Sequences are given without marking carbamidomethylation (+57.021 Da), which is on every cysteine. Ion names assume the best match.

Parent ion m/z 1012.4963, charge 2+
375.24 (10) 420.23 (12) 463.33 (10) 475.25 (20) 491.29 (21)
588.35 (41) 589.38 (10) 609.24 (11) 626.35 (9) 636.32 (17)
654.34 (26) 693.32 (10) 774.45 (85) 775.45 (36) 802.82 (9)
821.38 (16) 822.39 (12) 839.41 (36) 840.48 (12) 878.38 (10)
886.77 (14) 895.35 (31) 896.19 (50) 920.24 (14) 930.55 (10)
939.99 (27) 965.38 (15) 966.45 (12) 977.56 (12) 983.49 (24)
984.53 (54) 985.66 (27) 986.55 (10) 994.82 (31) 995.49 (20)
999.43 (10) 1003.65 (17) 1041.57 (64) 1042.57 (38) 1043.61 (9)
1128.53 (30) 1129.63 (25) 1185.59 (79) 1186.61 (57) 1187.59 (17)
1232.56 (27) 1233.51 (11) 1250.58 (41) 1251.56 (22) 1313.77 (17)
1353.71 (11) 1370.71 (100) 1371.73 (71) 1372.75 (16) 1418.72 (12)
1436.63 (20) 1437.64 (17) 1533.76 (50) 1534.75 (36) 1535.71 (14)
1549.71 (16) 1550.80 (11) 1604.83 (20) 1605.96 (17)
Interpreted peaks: 475.25 = y4 | 588.35 = y5 | 774.45 = y6 | 984.53 = y8 | 1041.57 = y9 | 1128.53 = y10 | 1185.59 = y11 | 1313.77 = y12 | 1370.71 = y13 | 1533.76 = y14 | 1604.83 = y15 | 802.82 = y15 2+ | 895.35 = y18 2+ | 420.23 = b5 | 491.29 = b6 | 654.34 = b7 | 839.41 = b9 | 983.49 = b11 | 1250.58 = b14 | 1436.63 = b15 | 1549.71 = b16 | 1353.71 = y13-NH3 | 636.32 = b7-H2O | 693.32 = b8-H2O | 821.38 = b9-H2O | 878.38 = b10-H2O | 965.38 = b11-H2O | 1232.56 = b14-H2O | 1418.72 = b15-H2O | 463.33 = a6 | 626.35 = a7 | 1003.65 = parent-H2O 2+ | 589.38 = y5 iso1 | 775.45 = y6 iso1 | 840.48 = b9 iso1 | 985.66 = y8 iso1 | 1042.57 = y9 iso1 | 1129.63 = y10 iso1 | 1186.61 = y11 iso1 | 1251.56 = b14 iso1 | 1371.73 = y13 iso1 | 1437.64 = b15 iso1 | 1534.75 = y14 iso1 | 1550.80 = b16 iso1 | 1605.96 = y15 iso1
Proposed peptide: AYGGAAYGQGSGPIWLDNVK
Conf.: very strong
Monoisotopic mass: 2022.9799 Da | Error: -0.9 ppm | Neutral mass: 2022.978 Da | Residues whose order the peaks leave open: A1-Y2, G3-A5, P13-I14, D17-K20

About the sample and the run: The biological material was derived from Magallana gigas. Digestion of the proteins employed trypsin. Low-resolution MS/MS; allow 0.5 m/z on fragment masses.